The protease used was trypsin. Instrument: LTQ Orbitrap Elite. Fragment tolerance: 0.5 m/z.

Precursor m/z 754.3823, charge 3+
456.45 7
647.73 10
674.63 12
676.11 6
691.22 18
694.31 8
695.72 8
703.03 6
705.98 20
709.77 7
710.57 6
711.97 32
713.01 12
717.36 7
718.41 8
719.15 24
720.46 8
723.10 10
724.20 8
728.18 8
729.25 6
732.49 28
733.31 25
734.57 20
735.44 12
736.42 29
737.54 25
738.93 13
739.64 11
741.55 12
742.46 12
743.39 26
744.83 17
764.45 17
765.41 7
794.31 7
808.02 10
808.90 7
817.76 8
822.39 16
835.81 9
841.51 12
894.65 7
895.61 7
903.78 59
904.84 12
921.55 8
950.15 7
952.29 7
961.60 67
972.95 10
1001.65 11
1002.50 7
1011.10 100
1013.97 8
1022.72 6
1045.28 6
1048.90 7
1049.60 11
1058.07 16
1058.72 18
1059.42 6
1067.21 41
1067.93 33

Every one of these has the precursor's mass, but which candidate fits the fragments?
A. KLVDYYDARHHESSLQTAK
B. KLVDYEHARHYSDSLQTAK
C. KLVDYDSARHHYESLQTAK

The peptide is KLVDYDSARHHYESLQTAK (C). The b and y ions that match come to 10 for A, 8 for B and 13 for C.

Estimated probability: 99%
Fragment matches:
b4 456.45
y18³⁺ or y12-H2O²⁺ 711.97
b6-NH3 717.36
b6 or b12-H2O²⁺ 734.57
b12²⁺ 743.39
y13²⁺ 764.45
b13²⁺ 808.02
y14²⁺ 822.39
y15²⁺ 903.78
y8-H2O 921.55
b17²⁺ 1022.72
b18²⁺ or y18-H2O²⁺ 1058.07
y18²⁺ 1067.21